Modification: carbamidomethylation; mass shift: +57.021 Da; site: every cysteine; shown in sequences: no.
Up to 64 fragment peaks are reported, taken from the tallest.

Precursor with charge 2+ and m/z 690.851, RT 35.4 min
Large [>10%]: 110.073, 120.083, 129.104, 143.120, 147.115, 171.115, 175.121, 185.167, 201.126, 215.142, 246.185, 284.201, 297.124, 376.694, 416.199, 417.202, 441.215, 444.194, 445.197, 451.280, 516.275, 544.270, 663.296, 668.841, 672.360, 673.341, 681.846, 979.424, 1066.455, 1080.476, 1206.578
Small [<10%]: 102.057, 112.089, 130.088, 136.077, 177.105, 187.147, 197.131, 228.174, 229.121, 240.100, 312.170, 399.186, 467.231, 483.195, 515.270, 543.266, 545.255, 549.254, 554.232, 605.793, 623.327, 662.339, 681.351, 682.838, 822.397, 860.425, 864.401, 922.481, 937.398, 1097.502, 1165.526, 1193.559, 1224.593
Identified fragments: 175.12 -> y1+ +R, 467.23 -> y3+ +YE, 376.69 -> y5++ +ER, 441.22 -> y6++ +E, 1097.50 -> y8+ +TD, 549.25 -> y8++, 605.79 -> y9++ +I, 662.34 -> y10++ +L, 171.12 -> b2+ +GL, 284.20 -> b3+ +I, 1206.58 -> b10+, 864.40 -> y6-NH3+, 979.42 -> y7-NH3+, 1080.48 -> y8-NH3+, 1193.56 -> y9-NH3+, 143.12 -> a2+, 681.85 -> prec-H2O++, 102.06 -> immonium E, 112.09 -> immonium R-NH3, 136.08 -> immonium Y
Putative IDs:
* GLITDEERYER: 0.99
Modifications: none; Molecular formula: C58H93N17O22; Calculated mass: 1379.6681 Da; Measured neutral mass: 1379.687 Da; Order not fixed by the main ion series: T4-D5, E7-R8, Y9-E10

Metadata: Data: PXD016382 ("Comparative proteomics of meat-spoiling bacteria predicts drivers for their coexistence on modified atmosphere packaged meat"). Experimental condition: material: bacterial cells; medium: meat simulation medium; time: exponential growth phase. The digestion used trypsin. Note that the data were acquired on Q Exactive HF-X with HCD fragmentation.